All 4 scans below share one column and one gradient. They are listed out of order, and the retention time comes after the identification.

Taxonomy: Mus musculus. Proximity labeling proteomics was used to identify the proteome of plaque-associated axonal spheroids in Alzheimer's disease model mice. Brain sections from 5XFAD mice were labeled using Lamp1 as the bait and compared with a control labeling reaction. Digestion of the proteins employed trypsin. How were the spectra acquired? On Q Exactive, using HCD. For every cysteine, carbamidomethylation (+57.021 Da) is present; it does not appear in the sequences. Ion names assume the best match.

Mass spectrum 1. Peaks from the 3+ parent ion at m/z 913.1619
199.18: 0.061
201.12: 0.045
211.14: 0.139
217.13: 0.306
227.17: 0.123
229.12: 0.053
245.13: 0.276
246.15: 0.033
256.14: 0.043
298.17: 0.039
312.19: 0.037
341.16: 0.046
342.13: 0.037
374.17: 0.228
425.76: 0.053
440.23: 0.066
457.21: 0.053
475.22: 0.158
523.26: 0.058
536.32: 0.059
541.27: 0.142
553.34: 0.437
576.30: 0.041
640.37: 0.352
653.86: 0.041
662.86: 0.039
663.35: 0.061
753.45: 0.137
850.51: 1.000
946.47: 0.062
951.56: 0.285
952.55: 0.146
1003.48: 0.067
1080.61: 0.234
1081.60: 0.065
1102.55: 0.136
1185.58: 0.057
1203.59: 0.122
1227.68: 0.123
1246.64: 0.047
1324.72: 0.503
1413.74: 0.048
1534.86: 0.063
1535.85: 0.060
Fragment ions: 246.15 y2, 553.34 y5, 640.37 y6, 753.45 y7, 850.51 y8, 425.76 y8(2+), 951.56 y9, 1080.61 y10, 1227.68 y11, 1324.72 y12, 662.86 y12(2+), 1534.86 y14, 1081.60 y20(2+), 227.17 b2, 576.30 b5, 946.47 b8, 1003.48 b9, 1102.55 b10, 1203.59 b11, 1413.74 b13, 536.32 y5-NH3, 653.86 y12-H2O(2+), 1185.58 b11-H2O, 199.18 a2, 201.12 int VT, 211.14 int PI, 217.13 int PF-CO, 245.13 int PF, 298.17 int VTP, 312.19 int TPI, 341.16 int PWG, 374.17 int PFE, 440.23 int PWGV, 475.22 int PFET, 541.27 int PWGVT
Potential peptides: {"LLYGESPWGVTPIPFETPLSPPIAR": "99%"}
RT: 164.0 min

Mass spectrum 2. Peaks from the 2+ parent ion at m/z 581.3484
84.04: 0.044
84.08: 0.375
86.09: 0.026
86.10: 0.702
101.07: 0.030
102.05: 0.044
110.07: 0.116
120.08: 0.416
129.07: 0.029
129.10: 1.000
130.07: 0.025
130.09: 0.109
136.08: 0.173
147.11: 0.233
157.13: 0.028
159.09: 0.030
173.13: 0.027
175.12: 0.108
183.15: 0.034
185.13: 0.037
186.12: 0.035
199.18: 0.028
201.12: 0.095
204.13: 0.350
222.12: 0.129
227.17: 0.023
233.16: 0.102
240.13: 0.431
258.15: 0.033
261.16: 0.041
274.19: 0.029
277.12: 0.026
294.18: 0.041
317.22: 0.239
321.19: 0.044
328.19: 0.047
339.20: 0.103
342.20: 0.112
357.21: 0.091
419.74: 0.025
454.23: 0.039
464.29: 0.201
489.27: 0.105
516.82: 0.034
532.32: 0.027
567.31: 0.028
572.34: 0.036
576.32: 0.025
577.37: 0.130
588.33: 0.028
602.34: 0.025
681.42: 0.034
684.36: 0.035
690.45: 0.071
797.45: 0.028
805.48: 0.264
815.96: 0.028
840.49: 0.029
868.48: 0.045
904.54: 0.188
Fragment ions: 147.11 y1, 204.13 y2, 317.22 y3, 464.29 y4, 577.37 y5, 690.45 y6, 805.48 y7, 904.54 y8, 516.82 y9(2+), 357.21 b3, 129.10 y1-H2O, 130.09 y1-NH3, 186.12 y2-H2O, 240.13 b2-H2O, 339.20 b3-H2O, 454.23 b4-H2O, 567.31 b5-H2O, 102.05 a1, 572.34 precursor-H2O(2+), 199.18 int LL-CO, 227.17 int LL, 233.16 int LF-CO, 261.16 int LF, 328.19 int VDL, 342.20 int DLL, 489.27 int DLLF, 84.04 imm(E-H2O), 84.08 imm(K-NH3), 86.10 imm(L/I), 120.08 imm(F)
Potential peptides: {"EKVDLLFLGK": "99%"}
RT: 118.4 min

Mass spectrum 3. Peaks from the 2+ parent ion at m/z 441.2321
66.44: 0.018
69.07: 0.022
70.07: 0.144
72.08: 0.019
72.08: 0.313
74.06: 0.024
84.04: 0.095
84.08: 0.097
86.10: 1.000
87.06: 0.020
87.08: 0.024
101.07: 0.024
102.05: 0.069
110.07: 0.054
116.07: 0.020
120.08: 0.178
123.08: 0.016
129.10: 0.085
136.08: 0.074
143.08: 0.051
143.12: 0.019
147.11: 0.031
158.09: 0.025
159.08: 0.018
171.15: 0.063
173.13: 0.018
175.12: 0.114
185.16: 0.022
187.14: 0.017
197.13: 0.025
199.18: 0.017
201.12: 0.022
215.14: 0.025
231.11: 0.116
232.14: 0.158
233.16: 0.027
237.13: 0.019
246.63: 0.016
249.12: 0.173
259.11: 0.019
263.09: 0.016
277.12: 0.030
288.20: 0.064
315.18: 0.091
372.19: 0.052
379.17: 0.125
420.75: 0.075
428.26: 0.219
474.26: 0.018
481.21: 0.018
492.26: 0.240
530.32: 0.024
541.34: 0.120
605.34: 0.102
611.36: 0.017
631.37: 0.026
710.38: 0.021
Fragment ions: 175.12 y1, 232.14 y2, 379.17 y3, 492.26 y4, 246.63 y4(2+), 605.34 y5, 277.12 b2, 158.09 y1-NH3, 315.18 y3-CH4SO, 428.26 y4-CH4SO, 541.34 y5-CH4SO, 259.11 b2-H2O, 372.19 b3-H2O, 102.05 a1, 249.12 a2, 84.04 imm(E-H2O), 86.10 imm(L/I), 120.08 imm(F)
Potential peptides: {"EFILM[Oxidation]GR": "99%"}
RT: 78.9 min

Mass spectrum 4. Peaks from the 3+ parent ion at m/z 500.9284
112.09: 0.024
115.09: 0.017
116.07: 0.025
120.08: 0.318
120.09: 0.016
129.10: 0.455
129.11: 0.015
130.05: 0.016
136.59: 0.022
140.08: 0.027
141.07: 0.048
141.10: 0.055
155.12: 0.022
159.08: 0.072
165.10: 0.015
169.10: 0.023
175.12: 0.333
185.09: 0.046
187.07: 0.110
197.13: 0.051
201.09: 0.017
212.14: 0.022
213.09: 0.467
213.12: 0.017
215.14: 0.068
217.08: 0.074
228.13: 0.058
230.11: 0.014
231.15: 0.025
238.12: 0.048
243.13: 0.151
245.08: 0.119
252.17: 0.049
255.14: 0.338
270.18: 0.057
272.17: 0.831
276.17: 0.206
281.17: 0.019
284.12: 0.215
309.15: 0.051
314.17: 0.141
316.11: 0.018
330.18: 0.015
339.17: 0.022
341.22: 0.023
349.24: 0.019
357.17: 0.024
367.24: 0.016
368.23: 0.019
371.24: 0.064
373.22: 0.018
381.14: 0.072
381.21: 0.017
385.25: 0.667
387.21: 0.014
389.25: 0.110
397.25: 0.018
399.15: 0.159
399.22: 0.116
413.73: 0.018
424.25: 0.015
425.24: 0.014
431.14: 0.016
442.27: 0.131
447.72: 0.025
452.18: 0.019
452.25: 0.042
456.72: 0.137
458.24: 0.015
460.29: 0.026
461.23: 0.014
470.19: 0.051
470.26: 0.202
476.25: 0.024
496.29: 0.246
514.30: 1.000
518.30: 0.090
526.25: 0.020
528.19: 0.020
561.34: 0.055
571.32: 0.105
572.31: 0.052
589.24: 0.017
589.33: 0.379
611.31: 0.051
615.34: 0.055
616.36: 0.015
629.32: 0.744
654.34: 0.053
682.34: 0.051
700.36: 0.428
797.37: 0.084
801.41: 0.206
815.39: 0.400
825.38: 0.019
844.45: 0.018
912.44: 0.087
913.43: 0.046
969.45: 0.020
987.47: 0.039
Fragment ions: 175.12 y1, 272.17 y2, 136.59 y2(2+), 385.25 y3, 514.30 y4, 629.32 y5, 700.36 y6, 815.39 y7, 912.44 y8, 456.72 y8(2+), 276.17 b2, 389.25 b3, 518.30 b4, 589.33 b5, 801.41 b7, 987.47 b9, 255.14 y2-NH3, 368.23 y3-NH3, 496.29 y4-H2O, 611.31 y5-H2O, 682.34 y6-H2O, 797.37 y7-H2O, 447.72 y8-H2O(2+), 371.24 b3-H2O, 571.32 b5-H2O, 572.31 b5-NH3, 561.34 a5, 141.10 int AP-CO, 159.08 int DA-CO, 169.10 int AP, 185.09 int PD-CO, 187.07 int DA, 201.09 int EA, 213.09 int PD, 215.14 int LE-CO, 217.08 int DE-CO, 243.13 int LE, 245.08 int DE, 284.12 int APD, 314.17 int LEA, 316.11 int ADE, 399.15 int PDAD, 431.14 int DADE, 442.27 int KLEA, 528.19 int PDADE, 112.09 imm(R-NH3), 120.08 imm(F), 129.11 imm(R)
Potential peptides: {"FKLEAPDADELPR": "99%"}
RT: 102.6 min